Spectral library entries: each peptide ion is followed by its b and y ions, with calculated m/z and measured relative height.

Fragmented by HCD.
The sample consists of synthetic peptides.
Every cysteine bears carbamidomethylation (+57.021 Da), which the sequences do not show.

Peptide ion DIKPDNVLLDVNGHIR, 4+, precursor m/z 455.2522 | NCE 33
175.119: I = 36 y1+
213.135: I = 3 y3++
229.118: I = 39 b2+
241.645: I = 3 y4++
288.203: I = 22 y2+
298.667: I = 13 y5++
348.201: I = 23 y6++
357.213: I = 4 b3+
405.714: I = 40 y7++
425.262: I = 12 y3+
462.257: I = 40 y8++
482.283: I = 46 y4+
518.799: I = 13 y9++
530.630: I = 1 y14+++
569.293: I = 12 b5+
596.326: I = 100 y5+
683.336: I = 66 b6+
695.395: I = 52 y6+
782.404: I = 26 b7+
810.422: I = 86 y7+
895.488: I = 4 b8+
923.506: I = 14 y8+
1036.590: I = 2 y9+

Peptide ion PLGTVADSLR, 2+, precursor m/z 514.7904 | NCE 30
175.119: I = 12 y1+
211.144: I = 38 b2+
268.166: I = 12 b3+
375.235: I = 12 y3+
468.282: I = 5 b5+
561.299: I = 18 y5+
654.346: I = 46 b7+
660.367: I = 16 y6+
761.415: I = 13 y7+
818.437: I = 100 y8+
931.521: I = 31 y9+

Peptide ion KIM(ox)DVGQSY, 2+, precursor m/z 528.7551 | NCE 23
182.081: I = 74 y1+
242.186: I = 1 b2+
269.113: I = 100 y2+
302.162: I = 2 b5++
330.673: I = 2 b6++
389.222: I = 11 b3+
394.702: I = 10 b7++
397.172: I = 2 y3+
438.218: I = 26 b8++
454.193: I = 11 y4+
504.249: I = 6 b4+
603.317: I = 44 b5+
660.339: I = 13 b6+
668.289: I = 3 y6+
788.397: I = 98 b7+
875.429: I = 64 b8+